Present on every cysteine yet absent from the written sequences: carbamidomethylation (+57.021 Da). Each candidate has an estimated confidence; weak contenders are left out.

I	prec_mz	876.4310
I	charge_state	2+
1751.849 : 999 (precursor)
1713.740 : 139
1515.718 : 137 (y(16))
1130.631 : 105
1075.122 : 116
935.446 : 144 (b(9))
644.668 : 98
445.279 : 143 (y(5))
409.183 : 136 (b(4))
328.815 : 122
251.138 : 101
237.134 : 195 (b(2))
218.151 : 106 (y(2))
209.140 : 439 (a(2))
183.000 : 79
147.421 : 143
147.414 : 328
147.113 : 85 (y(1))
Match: HVGDLGNIEADADGAVAK [90%]
Monoisotopic mass: 1750.8486 Da; Precursor error: -0.7 ppm; Matched intensity: 66%; Protein: Superoxide dismutase [Cu-Zn] (LOC113505811, A0A7E5WV88); Position in protein: 79-96; Taxon: Trichoplusia ni; Measured neutral mass: 1750.847 Da; Order not shown by the fragments: H1-V2, G3-D4, L5-E9, A10-D13, G14-V16

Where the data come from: Organisms in this study: Spodoptera frugiperda and Trichoplusia ni. Sample conditions: strain: High Five; material: cells; extract: tryptic peptides, high pH reversed-phase prefractionated; method: MaxQuant Andromeda peak list, HCD FTMS. The proteins had been digested by trypsin. Charge deconvolution was applied to those fragments whose charge was readable.